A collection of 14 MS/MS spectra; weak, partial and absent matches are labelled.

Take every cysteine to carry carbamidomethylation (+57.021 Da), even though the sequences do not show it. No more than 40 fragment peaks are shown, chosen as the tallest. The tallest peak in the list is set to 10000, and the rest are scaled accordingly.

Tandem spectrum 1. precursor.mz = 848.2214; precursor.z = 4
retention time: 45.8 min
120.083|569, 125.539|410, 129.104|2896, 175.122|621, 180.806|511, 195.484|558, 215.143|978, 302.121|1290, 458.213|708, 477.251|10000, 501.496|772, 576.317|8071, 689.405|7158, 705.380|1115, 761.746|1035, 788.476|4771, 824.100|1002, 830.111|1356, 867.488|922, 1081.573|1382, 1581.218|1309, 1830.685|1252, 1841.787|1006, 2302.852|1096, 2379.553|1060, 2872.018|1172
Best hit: (ac)-GTLEPVEKALRDAKMDKAKIHDIVLVGGSTR 60%
Explained peaks: y1 = 175.122 | int. TL = 215.143 | y5 = 477.251 | y6 = 576.317 | y7 = 689.405 | y8 = 788.476

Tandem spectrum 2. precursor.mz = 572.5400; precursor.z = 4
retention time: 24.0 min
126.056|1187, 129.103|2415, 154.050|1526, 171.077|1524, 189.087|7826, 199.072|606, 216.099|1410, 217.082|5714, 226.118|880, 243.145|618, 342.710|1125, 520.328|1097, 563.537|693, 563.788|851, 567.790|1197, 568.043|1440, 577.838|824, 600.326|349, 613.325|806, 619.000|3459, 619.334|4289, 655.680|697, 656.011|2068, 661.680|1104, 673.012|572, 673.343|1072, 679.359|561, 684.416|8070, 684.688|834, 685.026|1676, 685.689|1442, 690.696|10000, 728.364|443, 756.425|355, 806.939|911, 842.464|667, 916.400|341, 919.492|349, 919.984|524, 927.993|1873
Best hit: SESQGNATKNDDLNKPINKGR via the M+1 peak 90%
Mods: none
Organism: Homo sapiens
Explained peaks: a2 = 189.087 | b2-H2O = 199.072 | int. SQ = 216.099 | b2 = 217.082 | int. KN = 243.145 | y6++ = 342.710 | y9++ = 520.328 | precursor-H2O++++ = 567.790 | precursor-NH3++++ = 568.043 | y10++ = 577.838 | y17+++ = 619.000 | y17+++ 13C = 619.334 | y18+++ = 661.680 | y6 = 684.416 | y19+++ = 690.696 | y13++ = 756.425 | y14++ = 806.939 | y15++ = 842.464 | y17-NH3++ = 919.492 | y17++ = 927.993

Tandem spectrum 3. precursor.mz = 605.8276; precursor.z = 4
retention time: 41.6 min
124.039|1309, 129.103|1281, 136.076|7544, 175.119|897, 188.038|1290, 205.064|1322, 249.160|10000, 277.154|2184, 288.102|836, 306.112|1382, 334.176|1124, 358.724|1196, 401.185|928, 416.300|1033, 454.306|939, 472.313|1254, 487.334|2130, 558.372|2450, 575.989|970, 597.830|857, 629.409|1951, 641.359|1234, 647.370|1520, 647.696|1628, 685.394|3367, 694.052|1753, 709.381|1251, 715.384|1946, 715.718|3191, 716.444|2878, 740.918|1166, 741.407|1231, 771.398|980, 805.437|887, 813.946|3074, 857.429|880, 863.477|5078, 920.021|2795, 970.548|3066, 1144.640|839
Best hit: YLGM(ox)TLVEQPKGEELSAAAIKR 99%
Mods: oxidation on M4
Organism: Homo sapiens
Explained peaks: imm Y = 136.076 | y1 = 175.119 | int. GM(ox) = 205.064 | a2 = 249.160 | b2 = 277.154 | int. GM(ox)T-H2O = 288.102 | int. GM(ox)T = 306.112 | b3 = 334.176 | y7++ = 358.724 | y3 = 416.300 | y4 = 487.334 | y5 = 558.372 | y16+++ = 575.989 | y6 = 629.409 | y18+++ = 647.370 | y13++ = 685.394 | y20+++ = 715.384 | y20+++ 13C = 715.718 | y7 = 716.444 | y14-NH3++ = 740.918 | y15-NH3++ = 805.437 | y15++ = 813.946 | y16++ = 863.477 | y17++ = 920.021 | y18++ = 970.548 | y11 = 1144.640

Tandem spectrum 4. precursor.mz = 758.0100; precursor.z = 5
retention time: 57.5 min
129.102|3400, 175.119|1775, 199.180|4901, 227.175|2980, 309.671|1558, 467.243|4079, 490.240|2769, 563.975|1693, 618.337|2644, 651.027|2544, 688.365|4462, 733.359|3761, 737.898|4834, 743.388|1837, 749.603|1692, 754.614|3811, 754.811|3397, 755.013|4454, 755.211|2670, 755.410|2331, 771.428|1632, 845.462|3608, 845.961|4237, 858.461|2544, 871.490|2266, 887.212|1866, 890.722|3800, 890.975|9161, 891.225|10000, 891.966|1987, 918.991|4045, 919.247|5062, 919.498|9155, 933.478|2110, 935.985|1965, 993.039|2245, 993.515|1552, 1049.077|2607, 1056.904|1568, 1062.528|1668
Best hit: ILMGSTLRKRKMYEEFLSKVSILESLDKWER 90%
Mods: none
Organism: Homo sapiens
Explained peaks: y1 = 175.119 | a2 = 199.180 | b2 = 227.175 | y4++ = 309.671 | y7++ = 467.243 | y3 = 490.240 | y14+++ = 563.975 | y4 = 618.337 | y11++ = 688.365 | y5 = 733.359 | y12++ = 737.898 | precursor-NH3^5 = 754.614 | precursor-NH3^5 13C = 754.811 | precursor-NH3^5 13C2 = 755.013 | precursor-NH3^5 13C3 = 755.211 | b19+++ = 771.428 | y14++ = 845.462 | b14-NH3++ = 845.961 | b15++ = 918.991 | y7 = 933.478 | b17++ = 1049.077 | b27+++ = 1056.904 | y8 = 1062.528

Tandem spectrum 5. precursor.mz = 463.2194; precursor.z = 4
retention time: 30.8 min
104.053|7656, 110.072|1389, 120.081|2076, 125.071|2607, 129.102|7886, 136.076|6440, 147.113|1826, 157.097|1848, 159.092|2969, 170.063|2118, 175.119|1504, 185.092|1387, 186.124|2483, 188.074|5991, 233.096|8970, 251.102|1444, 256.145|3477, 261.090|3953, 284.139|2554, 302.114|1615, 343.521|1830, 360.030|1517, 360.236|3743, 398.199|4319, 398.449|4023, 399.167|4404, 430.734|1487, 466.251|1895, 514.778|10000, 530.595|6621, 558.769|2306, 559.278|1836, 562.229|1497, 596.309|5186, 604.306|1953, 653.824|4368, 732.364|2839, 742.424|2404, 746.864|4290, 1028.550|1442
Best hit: MEPWDYPAKQEDKGR 99%
Mods: none
Organism: Homo sapiens
Explained peaks: imm M = 104.053 | imm Y = 136.076 | y4+++ = 159.092 | y1 = 175.119 | int. KG = 186.124 | a2 = 233.096 | int. PW-CO = 256.145 | b2 = 261.090 | int. PW = 284.139 | int. WD = 302.114 | y9+++ = 343.521 | y3 = 360.236 | y13++++ = 398.199 | y13++++ 13C = 398.449 | int. PWD = 399.167 | y7++ = 430.734 | y8++ = 466.251 | y9++ = 514.778 | y13+++ = 530.595 | int. PWDY = 562.229 | y10++ = 596.309 | y5 = 604.306 | y11++ = 653.824 | y6 = 732.364 | y12++ = 746.864 | y9 = 1028.550

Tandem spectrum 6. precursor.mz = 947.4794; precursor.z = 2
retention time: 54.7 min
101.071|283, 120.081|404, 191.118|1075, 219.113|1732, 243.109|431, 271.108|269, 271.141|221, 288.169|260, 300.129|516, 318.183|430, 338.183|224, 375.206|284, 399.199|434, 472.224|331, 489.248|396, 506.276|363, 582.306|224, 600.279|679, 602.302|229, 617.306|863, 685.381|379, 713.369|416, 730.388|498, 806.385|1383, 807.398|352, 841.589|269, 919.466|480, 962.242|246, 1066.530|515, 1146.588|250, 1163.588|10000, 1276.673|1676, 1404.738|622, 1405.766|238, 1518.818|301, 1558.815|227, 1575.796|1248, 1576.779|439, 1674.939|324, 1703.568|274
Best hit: AFVGNQLPFIGFTYYR via the M+1 peak 90%
Mods: none
Organism: Homo sapiens
Explained peaks: imm Q = 101.071 | imm F = 120.081 | a2 = 191.118 | b2 = 219.113 | int. NQ = 243.109 | int. VGN = 271.141 | int. GNQ = 300.129 | b3 = 318.183 | y2 = 338.183 | b4 = 375.206 | int. VGNQ = 399.199 | b5-NH3 = 472.224 | b5 = 489.248 | y9++ = 582.306 | b6-NH3 = 600.279 | y4 = 602.302 | b6 = 617.306 | b7-NH3 = 713.369 | b7 = 730.388 | y6 = 806.385 | y7 = 919.466 | y8 = 1066.530 | y9 = 1163.588 | y10 = 1276.673 | y11 = 1404.738 | y13 = 1575.796

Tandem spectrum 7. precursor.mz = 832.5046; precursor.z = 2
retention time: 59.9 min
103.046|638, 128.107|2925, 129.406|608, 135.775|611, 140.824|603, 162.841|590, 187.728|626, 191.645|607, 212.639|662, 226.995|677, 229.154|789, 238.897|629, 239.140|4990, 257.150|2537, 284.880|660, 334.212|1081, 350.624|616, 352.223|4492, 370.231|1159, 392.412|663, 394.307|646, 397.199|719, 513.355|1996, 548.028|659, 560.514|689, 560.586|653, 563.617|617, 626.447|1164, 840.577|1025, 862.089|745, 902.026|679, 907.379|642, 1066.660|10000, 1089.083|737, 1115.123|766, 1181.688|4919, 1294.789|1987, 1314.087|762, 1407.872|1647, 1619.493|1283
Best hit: (ac)-LTLIDPETLLPRLK 90%
Mods: acetylation on the N-terminus
Organism: Homo sapiens
Explained peaks: a1 = 128.107 | a2 = 229.154 | b2-H2O = 239.140 | b2 = 257.150 | b3-H2O = 352.223 | b3 = 370.231 | y4 = 513.355 | y7 = 840.577 | y9 = 1066.660 | y10 = 1181.688 | y11 = 1294.789 | y12 = 1407.872

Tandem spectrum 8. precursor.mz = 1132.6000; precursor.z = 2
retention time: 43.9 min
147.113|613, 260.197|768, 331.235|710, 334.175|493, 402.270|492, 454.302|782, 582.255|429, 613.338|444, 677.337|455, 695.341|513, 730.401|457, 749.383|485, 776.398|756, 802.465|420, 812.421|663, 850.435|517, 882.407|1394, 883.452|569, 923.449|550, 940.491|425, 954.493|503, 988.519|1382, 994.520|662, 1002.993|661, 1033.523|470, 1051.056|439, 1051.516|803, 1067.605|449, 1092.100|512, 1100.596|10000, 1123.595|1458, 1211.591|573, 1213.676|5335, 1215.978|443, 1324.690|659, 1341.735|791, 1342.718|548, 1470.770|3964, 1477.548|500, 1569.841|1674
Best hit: YLGM(ox)TLVEQPKGEELSAAAIK 99%
Mods: oxidation on M4
Organism: Homo sapiens
Explained peaks: y1 = 147.113 | y2 = 260.197 | y3 = 331.235 | b3 = 334.175 | y4 = 402.270 | b5 = 582.255 | b6-H2O = 677.337 | b6 = 695.341 | b7-H2O = 776.398 | y8 = 802.465 | b8 = 923.449 | y10 = 988.519 | y19++ = 994.520 | b19++ = 1002.993 | y20++ = 1051.056 | b9 = 1051.516 | precursor-CH4SO++ = 1100.596 | precursor-H2O++ = 1123.595 | y12 = 1213.676 | y13-NH3 = 1324.690 | y13 = 1341.735 | y14 = 1470.770 | y15 = 1569.841

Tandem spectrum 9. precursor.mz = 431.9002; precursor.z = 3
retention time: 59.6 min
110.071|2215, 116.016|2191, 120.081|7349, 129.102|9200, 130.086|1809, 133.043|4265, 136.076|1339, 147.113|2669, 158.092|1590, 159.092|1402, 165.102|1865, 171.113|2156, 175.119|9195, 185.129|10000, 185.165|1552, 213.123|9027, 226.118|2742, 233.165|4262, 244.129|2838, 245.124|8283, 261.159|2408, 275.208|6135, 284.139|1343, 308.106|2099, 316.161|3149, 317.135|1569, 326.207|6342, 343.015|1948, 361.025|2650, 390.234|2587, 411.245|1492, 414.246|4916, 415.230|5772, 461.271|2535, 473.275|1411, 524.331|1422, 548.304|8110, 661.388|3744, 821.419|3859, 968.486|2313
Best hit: (ac)-AVIFCLSADKK 99%
Mods: acetylation on the N-terminus
Organism: Homo sapiens
Explained peaks: imm F = 120.081 | y1-H2O = 129.102 | y1-NH3 = 130.086 | imm C(cam) = 133.043 | y1 = 147.113 | a2 = 185.129 | b2 = 213.123 | int. IF-CO = 233.165 | int. DK = 244.129 | int. IF = 261.159 | y2 = 275.208 | int. FC = 308.106 | b3 = 326.207 | y3 = 390.234 | y4 = 461.271 | b4 = 473.275 | y5 = 548.304 | y6 = 661.388 | y7 = 821.419 | y8 = 968.486

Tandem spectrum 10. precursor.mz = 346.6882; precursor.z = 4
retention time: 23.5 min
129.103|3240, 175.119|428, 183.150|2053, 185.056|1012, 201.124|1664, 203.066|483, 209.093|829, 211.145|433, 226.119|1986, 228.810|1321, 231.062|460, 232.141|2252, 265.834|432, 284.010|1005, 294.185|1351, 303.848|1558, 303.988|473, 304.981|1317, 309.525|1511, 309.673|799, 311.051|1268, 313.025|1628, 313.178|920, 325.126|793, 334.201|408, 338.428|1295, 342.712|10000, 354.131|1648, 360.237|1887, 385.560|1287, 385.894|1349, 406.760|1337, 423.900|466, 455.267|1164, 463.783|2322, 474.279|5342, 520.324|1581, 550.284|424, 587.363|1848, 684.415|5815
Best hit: NDDLNKPINKGR 99%
Mods: none
Organism: Homo sapiens
Explained peaks: y1 = 175.119 | int. PI-CO = 183.150 | int. DD-CO = 203.066 | int. PI = 211.145 | y6+++ = 228.810 | int. DD = 231.062 | y2 = 232.141 | y5++ = 294.185 | y8+++ = 309.525 | y6-NH3++ = 334.201 | y6++ = 342.712 | y3 = 360.237 | y10+++ = 385.560 | y10+++ 13C = 385.894 | y7++ = 406.760 | y11+++ = 423.900 | y8-NH3++ = 455.267 | y8++ = 463.783 | y4 = 474.279 | y9++ = 520.324 | y5 = 587.363 | y6 = 684.415

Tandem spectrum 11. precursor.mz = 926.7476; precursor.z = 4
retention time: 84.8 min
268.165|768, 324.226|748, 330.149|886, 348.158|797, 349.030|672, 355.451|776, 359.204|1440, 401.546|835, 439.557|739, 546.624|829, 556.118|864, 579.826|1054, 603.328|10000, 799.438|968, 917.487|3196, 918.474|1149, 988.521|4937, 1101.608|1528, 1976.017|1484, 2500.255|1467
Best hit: VM(ox)TIAPGLFGTPLLTSLPEKVCNFLASQVPFPSR 60%
Explained peaks: int. PGL = 268.165 | int. PLL = 324.226 | b3-H2O = 330.149 | b3 = 348.158 | y3 = 359.204 | y5 = 603.328 | b8 = 799.438 | y8 = 917.487 | y9 = 988.521 | y10 = 1101.608 | y17 = 1976.017

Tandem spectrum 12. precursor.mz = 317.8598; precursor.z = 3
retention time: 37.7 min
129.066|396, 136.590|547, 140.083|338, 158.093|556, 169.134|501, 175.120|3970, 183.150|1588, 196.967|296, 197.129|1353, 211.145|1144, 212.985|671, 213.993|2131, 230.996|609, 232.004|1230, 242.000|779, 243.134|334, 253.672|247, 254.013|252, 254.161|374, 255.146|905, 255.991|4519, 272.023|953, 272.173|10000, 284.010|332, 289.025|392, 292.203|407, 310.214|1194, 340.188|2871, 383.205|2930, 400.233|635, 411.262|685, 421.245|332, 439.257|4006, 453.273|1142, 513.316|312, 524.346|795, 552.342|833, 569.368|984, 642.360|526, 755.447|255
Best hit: VPIELQPR 99%
Mods: none
Organism: Homo sapiens
Explained peaks: y2++ = 136.590 | y1-NH3 = 158.093 | a2 = 169.134 | y1 = 175.120 | int. PI-CO = 183.150 | b2 = 197.129 | int. PI = 211.145 | int. IE = 243.134 | y2-H2O = 254.161 | y2-NH3 = 255.146 | y2 = 272.173 | b3-H2O = 292.203 | b3 = 310.214 | int. PIE = 340.188 | y3-NH3 = 383.205 | y3 = 400.233 | a4 = 411.262 | b4-H2O = 421.245 | b4 = 439.257 | int. PIEL = 453.273 | y4 = 513.316 | a5 = 524.346 | b5 = 552.342 | y5 = 642.360 | y6 = 755.447

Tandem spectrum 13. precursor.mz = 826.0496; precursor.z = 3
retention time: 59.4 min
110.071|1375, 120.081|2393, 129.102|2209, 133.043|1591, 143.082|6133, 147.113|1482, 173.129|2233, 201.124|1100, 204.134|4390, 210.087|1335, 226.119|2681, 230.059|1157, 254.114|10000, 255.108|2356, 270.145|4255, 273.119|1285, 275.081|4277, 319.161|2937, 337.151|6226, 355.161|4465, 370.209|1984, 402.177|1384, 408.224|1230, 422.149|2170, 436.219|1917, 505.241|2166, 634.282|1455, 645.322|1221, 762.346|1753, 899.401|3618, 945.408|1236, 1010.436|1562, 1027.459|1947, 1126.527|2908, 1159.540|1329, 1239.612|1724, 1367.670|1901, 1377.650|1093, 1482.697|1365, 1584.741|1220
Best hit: (ac)-TQTVCNFTDGALVQHQEWDGK 99%
Mods: acetylation on the N-terminus
Explained peaks: imm H = 110.071 | imm F = 120.081 | y1-H2O = 129.102 | imm C(cam) = 133.043 | y1 = 147.113 | int. TV-CO = 173.129 | int. TV = 201.124 | y2 = 204.134 | b2-H2O = 254.114 | int. CN = 275.081 | y3 = 319.161 | b3-H2O = 355.161 | int. CNF = 422.149 | y4 = 505.241 | y5 = 634.282 | y6 = 762.346 | y7 = 899.401 | y8-NH3 = 1010.436 | y8 = 1027.459 | y9 = 1126.527 | y10 = 1239.612 | y12 = 1367.670 | y13 = 1482.697

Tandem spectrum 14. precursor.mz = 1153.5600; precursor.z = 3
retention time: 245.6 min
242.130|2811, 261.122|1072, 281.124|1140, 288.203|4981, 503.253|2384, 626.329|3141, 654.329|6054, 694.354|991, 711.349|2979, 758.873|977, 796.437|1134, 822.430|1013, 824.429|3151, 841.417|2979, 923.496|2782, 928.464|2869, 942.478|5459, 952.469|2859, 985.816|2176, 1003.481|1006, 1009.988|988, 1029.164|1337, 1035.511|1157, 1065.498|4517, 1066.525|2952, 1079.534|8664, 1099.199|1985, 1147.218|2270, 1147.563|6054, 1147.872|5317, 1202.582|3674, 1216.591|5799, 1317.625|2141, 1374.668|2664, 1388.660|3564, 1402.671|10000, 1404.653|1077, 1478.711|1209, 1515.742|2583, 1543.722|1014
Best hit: YPIEHGIITNWDDMEKIWHHTFYNELR via the M+1 peak 85%
Mods: none
Explained peaks: b2 = 261.122 | y2 = 288.203 | b4 = 503.253 | b11-NH3++ = 654.329 | y5 = 694.354 | b12-H2O++ = 711.349 | y12++ = 822.430 | y6 = 841.417 | b8 = 923.496 | y7 = 942.478 | y14++ = 952.469 | y15++ = 1009.988 | y25+++ = 1066.525 | y8 = 1079.534 | precursor-H2O+++ = 1147.218 | precursor-NH3+++ = 1147.563 | y9 = 1216.591 | y10 = 1402.671 | y11 = 1515.742

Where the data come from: Sample origin: Homo sapiens. Proteins were cut into peptides with trypsin. Acquired with HCD fragmentation.